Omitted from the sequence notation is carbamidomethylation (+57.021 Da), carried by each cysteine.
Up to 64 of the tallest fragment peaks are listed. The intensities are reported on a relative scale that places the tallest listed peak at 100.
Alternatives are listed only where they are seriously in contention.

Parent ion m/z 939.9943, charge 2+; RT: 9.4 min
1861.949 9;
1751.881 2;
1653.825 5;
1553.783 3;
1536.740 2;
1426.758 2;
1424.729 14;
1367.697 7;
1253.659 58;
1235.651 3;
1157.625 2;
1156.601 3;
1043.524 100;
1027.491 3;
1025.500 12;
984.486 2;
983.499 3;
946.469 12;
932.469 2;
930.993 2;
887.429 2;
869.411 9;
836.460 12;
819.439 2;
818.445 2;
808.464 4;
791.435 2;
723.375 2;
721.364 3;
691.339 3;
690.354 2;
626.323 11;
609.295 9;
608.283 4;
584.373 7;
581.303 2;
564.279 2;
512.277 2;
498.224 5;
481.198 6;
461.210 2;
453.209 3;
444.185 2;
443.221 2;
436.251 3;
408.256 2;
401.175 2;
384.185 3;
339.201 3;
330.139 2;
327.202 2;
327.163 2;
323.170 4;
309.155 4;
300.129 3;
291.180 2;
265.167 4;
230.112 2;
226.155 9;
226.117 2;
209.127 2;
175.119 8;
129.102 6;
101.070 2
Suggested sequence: KPTQGNPLPPQIFNGDR
Match confidence: firm
PTMs: none
Theoretical neutral mass: 1877.9748 Da
Mass error: -0.4 ppm
Matched intensity: 79%
Cleavages seen: 12 of 16
Precursor neutral mass: 1877.974 Da
Fragment ions:
1861.949 9 none;
1751.881 2 none;
1653.825 5 y(15);
1553.783 3 none;
1536.740 2 none;
1426.758 2 none;
1424.729 14 y(13);
1367.697 7 y(12);
1253.659 58 y(11);
1235.651 3 y(11)-H2O;
1157.625 2 none;
1156.601 3 y(10);
1043.524 100 y(9);
1027.491 3 none;
1025.500 12 y(9)-H2O;
984.486 2 none;
983.499 3 none;
946.469 12 y(8);
932.469 2 none;
930.993 2 precursor-H2O^2+;
887.429 2 none;
869.411 9 none;
836.460 12 b(8);
819.439 2 b(8)-NH3;
818.445 2 b(8)-H2O;
808.464 4 a(8);
791.435 2 none;
723.375 2 b(7);
721.364 3 y(6);
691.339 3 none;
690.354 2 none;
626.323 11 b(6);
609.295 9 b(6)-NH3;
608.283 4 y(5);
584.373 7 none;
581.303 2 none;
564.279 2 none;
512.277 2 b(5);
498.224 5 none;
481.198 6 none;
461.210 2 y(4);
453.209 3 none;
444.185 2 y(4)-NH3;
443.221 2 none;
436.251 3 internal LPPQ;
408.256 2 none;
401.175 2 internal TQGN;
384.185 3 internal PTQG;
339.201 3 internal PQI;
330.139 2 y(3)-NH3;
327.202 2 b(3);
327.163 2 internal PTQ;
323.170 4 internal PPQ;
309.155 4 internal PTQ-H2O;
300.129 3 internal QGN;
291.180 2 none;
265.167 4 none;
230.112 2 internal TQ;
226.155 9 b(2);
226.117 2 internal PQ;
209.127 2 b(2)-NH3;
175.119 8 y(1);
129.102 6 none;
101.070 2 imm. Q

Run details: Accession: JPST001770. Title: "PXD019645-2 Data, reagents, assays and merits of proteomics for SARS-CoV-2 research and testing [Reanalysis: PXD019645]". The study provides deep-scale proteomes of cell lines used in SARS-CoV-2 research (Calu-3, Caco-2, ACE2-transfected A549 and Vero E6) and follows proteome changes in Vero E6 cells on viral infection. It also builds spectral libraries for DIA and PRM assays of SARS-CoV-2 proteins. Digestion: trypsin. The spectra were recorded on Orbitrap Fusion Lumos.